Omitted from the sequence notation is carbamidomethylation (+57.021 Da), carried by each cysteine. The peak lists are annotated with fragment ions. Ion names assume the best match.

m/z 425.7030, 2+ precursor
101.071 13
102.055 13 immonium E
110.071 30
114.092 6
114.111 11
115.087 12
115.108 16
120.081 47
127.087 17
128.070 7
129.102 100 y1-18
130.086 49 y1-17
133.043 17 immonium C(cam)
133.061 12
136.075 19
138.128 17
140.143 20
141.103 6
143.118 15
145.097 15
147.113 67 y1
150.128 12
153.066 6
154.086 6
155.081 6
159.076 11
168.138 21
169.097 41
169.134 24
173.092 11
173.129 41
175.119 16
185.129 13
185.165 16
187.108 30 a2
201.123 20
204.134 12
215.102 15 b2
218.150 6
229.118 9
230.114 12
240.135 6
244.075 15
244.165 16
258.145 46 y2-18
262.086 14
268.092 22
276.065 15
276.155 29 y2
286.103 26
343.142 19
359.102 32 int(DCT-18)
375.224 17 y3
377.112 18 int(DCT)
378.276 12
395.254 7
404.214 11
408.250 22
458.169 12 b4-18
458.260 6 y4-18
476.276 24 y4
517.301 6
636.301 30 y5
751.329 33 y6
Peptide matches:
1) VDCTVEK, 0.99
Theoretical neutral mass: 849.3902 Da
Error: +1.4 ppm
Explained intensity: 42%
Protein match: Protein disulfide-isomerase (A0A7I5E638)
Protein positions: 76-82
Protein's organism: Haemonchus contortus

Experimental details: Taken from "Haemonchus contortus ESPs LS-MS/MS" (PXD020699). The sample analysed here came from Haemonchus contortus. ESPs incubated with goat TGF-β1, co-IP with anti-TGF-β1 or control IgG on Protein A/G agarose; FASP trypsin digestion, C18 desalting; Easy nLC C18 60 min gradient, Q Exactive positive mode, top-20 HCD DDA. Sample details: material: excretory-secretory products. The protease here was trypsin. Instrument: Q Exactive; fragmentation: HCD.